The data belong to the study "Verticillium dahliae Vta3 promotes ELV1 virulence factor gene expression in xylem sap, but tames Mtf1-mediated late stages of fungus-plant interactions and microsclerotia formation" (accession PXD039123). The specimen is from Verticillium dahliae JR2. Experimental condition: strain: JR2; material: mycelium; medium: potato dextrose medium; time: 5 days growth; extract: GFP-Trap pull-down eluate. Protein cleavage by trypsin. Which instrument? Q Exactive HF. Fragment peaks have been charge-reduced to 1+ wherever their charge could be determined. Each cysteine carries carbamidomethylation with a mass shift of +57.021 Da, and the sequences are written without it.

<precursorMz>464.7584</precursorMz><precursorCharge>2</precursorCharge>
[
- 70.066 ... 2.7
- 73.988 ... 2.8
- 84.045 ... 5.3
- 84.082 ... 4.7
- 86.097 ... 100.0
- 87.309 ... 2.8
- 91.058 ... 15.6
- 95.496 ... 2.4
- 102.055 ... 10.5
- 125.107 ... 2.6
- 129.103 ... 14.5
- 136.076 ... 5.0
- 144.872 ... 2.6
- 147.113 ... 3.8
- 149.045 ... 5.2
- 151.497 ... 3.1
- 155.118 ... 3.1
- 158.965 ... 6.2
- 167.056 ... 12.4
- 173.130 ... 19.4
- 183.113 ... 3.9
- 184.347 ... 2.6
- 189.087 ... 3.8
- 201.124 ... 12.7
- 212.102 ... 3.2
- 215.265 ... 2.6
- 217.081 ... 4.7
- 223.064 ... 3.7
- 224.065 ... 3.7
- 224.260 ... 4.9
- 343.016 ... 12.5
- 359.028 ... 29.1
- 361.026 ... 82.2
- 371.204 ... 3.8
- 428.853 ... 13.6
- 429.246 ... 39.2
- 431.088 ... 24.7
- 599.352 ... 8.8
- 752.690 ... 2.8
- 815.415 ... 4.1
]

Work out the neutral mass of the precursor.
927.502 Da. Working: subtract the proton mass 1.00728 from the m/z, then multiply by 2.

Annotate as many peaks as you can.
imm L/I 86.097 | y4 429.246 | a2 173.130 | y1-18 129.103 | b2 201.124 | imm E 102.055 | y6 599.352 | imm E-18 84.045 | imm K-17 84.082 | b2-18 183.113 | y1 147.113 | imm P 70.066

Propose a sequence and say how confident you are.
LSEGLPNAK (prob. 99%)

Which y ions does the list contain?
y1, y4 and y6.